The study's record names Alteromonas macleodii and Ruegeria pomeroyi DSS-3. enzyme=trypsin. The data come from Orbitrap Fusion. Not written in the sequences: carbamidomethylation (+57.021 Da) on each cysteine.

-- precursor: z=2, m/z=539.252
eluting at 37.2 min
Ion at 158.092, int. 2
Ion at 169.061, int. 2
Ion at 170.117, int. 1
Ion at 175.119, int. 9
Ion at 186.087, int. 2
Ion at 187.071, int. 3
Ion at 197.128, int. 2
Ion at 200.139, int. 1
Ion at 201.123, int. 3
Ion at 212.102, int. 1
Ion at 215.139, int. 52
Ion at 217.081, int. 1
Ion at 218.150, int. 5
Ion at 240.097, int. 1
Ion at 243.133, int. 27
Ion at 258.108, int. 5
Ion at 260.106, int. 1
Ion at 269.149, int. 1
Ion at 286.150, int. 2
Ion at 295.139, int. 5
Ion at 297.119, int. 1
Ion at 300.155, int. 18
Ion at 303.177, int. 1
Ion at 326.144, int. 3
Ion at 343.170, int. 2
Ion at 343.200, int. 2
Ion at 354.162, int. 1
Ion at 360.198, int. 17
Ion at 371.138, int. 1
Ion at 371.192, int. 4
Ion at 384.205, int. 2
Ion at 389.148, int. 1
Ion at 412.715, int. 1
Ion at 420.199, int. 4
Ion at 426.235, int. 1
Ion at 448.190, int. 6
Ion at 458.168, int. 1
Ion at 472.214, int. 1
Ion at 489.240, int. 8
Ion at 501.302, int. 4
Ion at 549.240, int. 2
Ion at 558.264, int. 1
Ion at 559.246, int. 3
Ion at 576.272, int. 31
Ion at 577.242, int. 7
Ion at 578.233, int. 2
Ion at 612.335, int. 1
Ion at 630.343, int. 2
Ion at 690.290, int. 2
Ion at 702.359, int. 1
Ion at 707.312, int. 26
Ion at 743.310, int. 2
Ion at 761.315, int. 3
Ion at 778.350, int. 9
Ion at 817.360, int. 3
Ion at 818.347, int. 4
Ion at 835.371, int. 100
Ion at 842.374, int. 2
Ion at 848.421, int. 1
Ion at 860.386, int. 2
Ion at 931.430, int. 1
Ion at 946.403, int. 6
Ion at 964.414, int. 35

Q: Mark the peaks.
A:
  158.09 y1-NH3+
  169.06 internal EG-H2O
  175.12 y1+
  186.09 internal GQ
  187.07 internal EG
  215.14 a2+
  217.08 internal SE
  240.10 internal EGA-H2O
  243.13 b2+
  258.11 internal EGA
  260.11 internal GAM
  286.15 y2-NH3+
  300.16 b3+
  303.18 y2+
  343.17 y3-NH3+
  354.16 y6++
  360.20 y3+
  371.19 b4+
  389.15 internal EGAM
  472.21 y4-NH3+
  489.24 y4+
  558.26 y5-H2O+
  559.25 y5-NH3+
  576.27 y5+
  690.29 y6-NH3+
  707.31 y6+
  778.35 y7+
  817.36 y8-H2O+
  818.35 y8-NH3+
  835.37 y8+
  946.40 y9-H2O+
  964.41 y9+

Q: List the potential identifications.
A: IEGAMSEGQR, 0.99

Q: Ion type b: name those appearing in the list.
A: b2, b3 and b4.

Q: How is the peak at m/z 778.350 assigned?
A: Identity of m/z 778.350: y7+ - the last 7 residues (AMSEGQR), charge 1+.